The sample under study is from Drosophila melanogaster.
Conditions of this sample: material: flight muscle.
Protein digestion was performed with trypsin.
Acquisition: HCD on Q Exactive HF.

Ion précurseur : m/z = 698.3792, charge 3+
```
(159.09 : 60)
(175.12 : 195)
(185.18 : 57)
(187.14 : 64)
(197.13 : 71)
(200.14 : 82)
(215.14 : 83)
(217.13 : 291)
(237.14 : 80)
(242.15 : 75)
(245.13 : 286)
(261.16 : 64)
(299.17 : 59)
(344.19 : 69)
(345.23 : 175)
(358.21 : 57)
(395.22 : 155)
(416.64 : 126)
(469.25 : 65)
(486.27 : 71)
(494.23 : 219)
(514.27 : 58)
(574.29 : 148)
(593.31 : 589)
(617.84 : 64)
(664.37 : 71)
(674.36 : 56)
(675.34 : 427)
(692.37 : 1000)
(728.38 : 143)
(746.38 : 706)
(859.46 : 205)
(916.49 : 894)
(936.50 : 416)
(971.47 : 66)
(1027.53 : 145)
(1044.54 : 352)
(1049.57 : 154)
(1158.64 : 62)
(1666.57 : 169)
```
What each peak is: 692.37 b7, 916.49 y9, 746.38 y7, 593.31 b6, 675.34 y6, 936.50 b9, 1044.54 y10, 217.13 int PF-CO, 245.13 int PF, 494.23 b5, 859.46 y8, 175.12 y1, 345.23 y3, 395.22 b8²⁺, 1049.57 b10, 574.29 y5, 1027.53 y10-NH3, 728.38 y7-H2O, 237.14 b2, 242.15 int LQ, 486.27 int PFLQ, 197.13 int VP, 617.84 b12²⁺, 261.16 int FL, 299.17 int LQG, 514.27 y10-NH3²⁺, 358.21 int PFL
Match: VHGAEVVPFLQGLATNDVAR (confidence 0.99)
Calculated mass: 2092.1065 Da
Intensity explained: 87%
From protein: GH14121p (Dmel\CG8043, Q9VHN4)
Organism: Drosophila melanogaster
Neutral mass: 2092.116 Da
Order not shown by the fragments: V1-H2, G3-E5, N16-D17, V18-A19